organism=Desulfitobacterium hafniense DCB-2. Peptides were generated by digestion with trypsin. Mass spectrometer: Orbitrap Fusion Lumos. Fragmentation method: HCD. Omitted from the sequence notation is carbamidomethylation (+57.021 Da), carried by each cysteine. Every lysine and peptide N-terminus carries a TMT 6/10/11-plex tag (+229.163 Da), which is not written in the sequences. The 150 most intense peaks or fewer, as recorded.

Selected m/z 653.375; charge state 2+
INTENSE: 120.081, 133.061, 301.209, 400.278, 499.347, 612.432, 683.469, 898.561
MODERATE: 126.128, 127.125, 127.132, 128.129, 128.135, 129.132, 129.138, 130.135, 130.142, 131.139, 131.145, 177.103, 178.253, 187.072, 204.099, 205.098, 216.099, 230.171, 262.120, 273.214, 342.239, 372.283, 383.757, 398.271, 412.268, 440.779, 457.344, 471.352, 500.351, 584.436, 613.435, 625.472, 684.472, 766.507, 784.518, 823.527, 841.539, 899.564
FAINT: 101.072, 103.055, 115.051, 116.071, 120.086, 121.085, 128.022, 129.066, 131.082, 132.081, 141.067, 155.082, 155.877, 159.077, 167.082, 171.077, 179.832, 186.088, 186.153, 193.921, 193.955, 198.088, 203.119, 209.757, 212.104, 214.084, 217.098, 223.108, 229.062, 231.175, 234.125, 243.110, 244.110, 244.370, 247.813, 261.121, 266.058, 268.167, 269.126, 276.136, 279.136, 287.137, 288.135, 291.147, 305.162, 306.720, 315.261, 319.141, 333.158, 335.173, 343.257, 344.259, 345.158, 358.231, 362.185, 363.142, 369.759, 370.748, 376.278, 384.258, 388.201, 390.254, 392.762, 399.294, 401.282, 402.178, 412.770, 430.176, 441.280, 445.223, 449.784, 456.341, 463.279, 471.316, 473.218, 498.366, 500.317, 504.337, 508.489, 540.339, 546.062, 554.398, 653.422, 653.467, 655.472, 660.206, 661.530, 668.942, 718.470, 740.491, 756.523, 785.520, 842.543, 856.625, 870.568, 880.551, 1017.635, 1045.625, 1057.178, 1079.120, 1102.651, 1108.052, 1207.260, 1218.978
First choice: AVVLATGGFGAN - confident
Mods: only the fixed ones
Molecular formula: C56[13C]4H97N14[15N]O17
Theoretical neutral mass: 1304.7291 Da
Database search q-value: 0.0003
Observed mass: 1304.735 Da
Peptide ends: one end was not made by the enzyme
Stretches of unproven order: none
Peak assignments: 101.072 -> int(GA-CO); 115.051 -> y1-H2O; 120.081 -> F immonium; 121.085 -> F immonium M+1; 126.128 -> reporter ion; 127.125 -> reporter ion; 127.132 -> reporter ion; 128.129 -> reporter ion; 128.135 -> reporter ion; 129.066 -> int(GA); 129.132 -> reporter ion; 129.138 -> reporter ion; 130.135 -> reporter ion; 130.142 -> reporter ion; 131.082 -> int(TG-CO); 131.139 -> reporter ion; 131.145 -> reporter ion; 133.061 -> y1; 141.067 -> int(TG-H2O); 159.077 -> int(TG); 177.103 -> int(GF-CO); 186.088 -> y2-H2O; 187.072 -> y2-NH3; 198.088 -> int(TGG-H2O); 204.099 -> y2; 205.098 -> int(GF); 216.099 -> int(TGG); 230.171 -> whole tag; 231.175 -> whole tag M+1; 243.110 -> y3-H2O; 261.121 -> y3; 262.120 -> int(GGF); 273.214 -> a1; 276.136 -> int(FGA); 287.137 -> int(ATGG); 301.209 -> b1; 319.141 -> int(GGFG); 333.158 -> int(GFGA); 372.283 -> a2; 400.278 -> b2; 401.282 -> b2 M+1; 471.352 -> a3; 499.347 -> b3; 500.351 -> b3 M+1; 584.436 -> a4; 612.432 -> b4; 613.435 -> b4 M+1; 655.472 -> a5; 683.469 -> b5; 684.472 -> b5 M+1; 756.523 -> a6; 766.507 -> b6-H2O; 784.518 -> b6; 785.520 -> b6 M+1; 823.527 -> b7-H2O; 841.539 -> b7; 842.543 -> b7 M+1; 870.568 -> a8; 880.551 -> b8-H2O; 898.561 -> b8; 899.564 -> b8 M+1; 1017.635 -> a9; 1045.625 -> b9; 1102.651 -> b10